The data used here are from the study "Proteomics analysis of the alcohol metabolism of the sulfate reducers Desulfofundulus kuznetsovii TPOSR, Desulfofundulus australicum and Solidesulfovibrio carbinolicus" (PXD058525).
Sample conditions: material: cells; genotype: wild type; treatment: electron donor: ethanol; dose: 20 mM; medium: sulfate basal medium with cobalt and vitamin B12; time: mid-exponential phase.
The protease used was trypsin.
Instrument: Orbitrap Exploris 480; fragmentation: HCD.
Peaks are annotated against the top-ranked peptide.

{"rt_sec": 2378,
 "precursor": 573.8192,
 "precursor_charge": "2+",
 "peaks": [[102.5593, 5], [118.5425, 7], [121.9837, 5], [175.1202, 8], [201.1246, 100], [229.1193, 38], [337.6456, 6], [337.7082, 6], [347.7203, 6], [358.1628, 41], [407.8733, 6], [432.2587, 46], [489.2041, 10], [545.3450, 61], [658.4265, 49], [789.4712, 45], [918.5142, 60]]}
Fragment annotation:
y1 175.1202
a2 201.1246
b2 229.1193
b3 358.1628
y4 432.2587
b4 489.2041
y5 545.3450
y6 658.4265
y7 789.4712
y8 918.5142
Matches:
  DIEMLLGSIR - 0.99
Modified residues: none | Precursor mass error: +10.8 ppm | Intensity explained: 92% | Cleavages seen: 6 of 9 | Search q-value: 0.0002 | Source protein: histidine kinase (C3Y92_18385, A0A4P6HQF5) | Location: 7-16 | Residues the ladder does not order: D1-I2, G7-I9